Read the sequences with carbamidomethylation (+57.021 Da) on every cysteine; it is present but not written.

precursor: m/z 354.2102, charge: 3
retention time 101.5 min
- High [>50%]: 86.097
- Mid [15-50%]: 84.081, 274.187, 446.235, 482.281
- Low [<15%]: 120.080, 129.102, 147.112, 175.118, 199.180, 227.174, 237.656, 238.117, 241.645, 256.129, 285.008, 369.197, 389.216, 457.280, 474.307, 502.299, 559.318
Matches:
  KYPIIGDVR (confidence 99%)
Chemical formula: C49H81N13O13
Calculated monoisotopic mass: 1059.6077 Da
Precursor error: +1.0 ppm
Share of listed intensity explained: 80%
Bonds covered: 5 of 8
Protein: 5-aminovalerate aminotransferase DavT (davT, Q88RB9)
Protein positions: 342-350
Precursor neutral mass: 1059.609 Da
Annotation: 86.097 (immonium L/I), 274.187 (y2), 84.081 (immonium K-NH3), 446.235 (y4), 199.180 (II-CO internal), 502.299 (b4), 175.118 (y1), 474.307 (a4), 559.318 (y5), 389.216 (b3), 227.174 (II internal)

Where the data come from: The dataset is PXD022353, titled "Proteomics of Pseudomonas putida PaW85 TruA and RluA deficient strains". The specimen is from Pseudomonas putida KT2440. Sample conditions: strain: PaW85 (KT2440 isogenic); material: whole cells; genotype: rluA deletion; medium: M9 glucose + casamino acids; time: mid-log phase. The digesting enzyme was trypsin. MS used: LTQ Orbitrap XL.